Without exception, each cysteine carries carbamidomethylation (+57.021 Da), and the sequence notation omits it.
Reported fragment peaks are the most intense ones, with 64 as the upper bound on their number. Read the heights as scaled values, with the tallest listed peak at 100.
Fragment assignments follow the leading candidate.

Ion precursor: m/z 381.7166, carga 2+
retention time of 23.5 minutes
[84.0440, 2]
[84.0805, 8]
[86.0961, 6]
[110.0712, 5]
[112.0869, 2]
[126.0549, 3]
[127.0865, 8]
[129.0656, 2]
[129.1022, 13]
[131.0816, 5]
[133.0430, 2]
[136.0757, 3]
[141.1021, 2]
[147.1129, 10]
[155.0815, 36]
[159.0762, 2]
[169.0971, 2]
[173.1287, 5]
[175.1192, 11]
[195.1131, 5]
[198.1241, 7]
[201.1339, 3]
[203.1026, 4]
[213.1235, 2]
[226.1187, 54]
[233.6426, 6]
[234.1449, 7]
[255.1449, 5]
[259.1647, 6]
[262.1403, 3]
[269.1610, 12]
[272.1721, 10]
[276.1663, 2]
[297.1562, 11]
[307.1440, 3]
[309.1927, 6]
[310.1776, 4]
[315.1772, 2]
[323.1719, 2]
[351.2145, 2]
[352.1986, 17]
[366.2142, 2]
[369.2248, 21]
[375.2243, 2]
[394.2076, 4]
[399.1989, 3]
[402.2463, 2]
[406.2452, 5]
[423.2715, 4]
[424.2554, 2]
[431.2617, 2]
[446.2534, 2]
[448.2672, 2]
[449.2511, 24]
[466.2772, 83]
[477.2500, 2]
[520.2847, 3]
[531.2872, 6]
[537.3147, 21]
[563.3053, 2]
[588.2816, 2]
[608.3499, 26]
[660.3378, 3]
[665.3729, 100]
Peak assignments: 147.1129 y1+ +K; 234.1449 y2+ +S; 537.3147 y4+ +FR; 269.1610 y4++; 129.0656 b2+ +GA; 226.1187 b3+ +P; 129.1022 y1-H2O+; 520.2847 y4-NH3+; 198.1241 a3+; 84.0805 immonium K-NH3; 112.0869 immonium R-NH3
Call: GAPFRSK
Posterior probability: 0.60
Measured neutral mass: 761.419 Da

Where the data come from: The sample: organism: Cuerna striata; material: spermatostyles (pooled from several males); extract: SDS-PAGE gel slice, in-gel tryptic digest; fraction: gel slice 4. Proteins were subjected to digestion with trypsin. For these measurements the instrument was Orbitrap Fusion Lumos.